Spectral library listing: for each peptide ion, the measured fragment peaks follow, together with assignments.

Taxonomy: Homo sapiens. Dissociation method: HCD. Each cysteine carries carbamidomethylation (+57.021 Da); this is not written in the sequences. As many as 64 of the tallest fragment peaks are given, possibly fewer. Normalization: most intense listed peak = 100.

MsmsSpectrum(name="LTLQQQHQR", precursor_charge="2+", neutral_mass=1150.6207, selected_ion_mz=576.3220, peak_list=[(136.076, 1), (142.123, 2), (152.108, 1), (167.056, 2), (169.134, 1), (175.120, 8, "y1"), (187.145, 14, "a2"), (197.129, 7, "b2-H2O"), (198.307, 1), (215.140, 16, "b2"), (221.085, 2), (225.044, 1), (225.126, 1), (239.096, 15), (242.150, 5, "int. LQ"), (257.125, 2, "int. QQ"), (281.049, 1), (285.010, 15), (299.063, 11), (303.179, 10, "y2"), (310.214, 6, "b3-H2O"), (316.730, 1), (327.168, 1), (343.201, 2, "int. TLQ"), (344.977, 1), (345.250, 2), (353.182, 2), (355.071, 100), (373.084, 6), (401.993, 1), (403.707, 6), (404.200, 13, "y6-NH3(2+)"), (412.714, 5, "y6(2+)"), (418.996, 3), (440.239, 14, "y3"), (453.951, 1), (460.743, 2, "y7-NH3(2+)"), (466.869, 2), (469.255, 23, "y7(2+)"), (510.773, 2, "y8-H2O(2+)"), (516.266, 2), (519.777, 22, "y8(2+)"), (550.283, 2), (564.790, 3), (567.318, 6, "precursor-H2O(2+)"), (567.810, 11, "precursor-NH3(2+)"), (568.303, 17, "y4"), (679.336, 6, "y5-NH3"), (696.357, 27, "y5"), (697.615, 1), (807.393, 6, "y6-NH3"), (824.412, 25, "y6"), (920.476, 2, "y7-NH3"), (937.494, 19, "y7"), (958.939, 2), (977.519, 2, "b8"), (1038.549, 3, "y8")])
Certainty: 0.99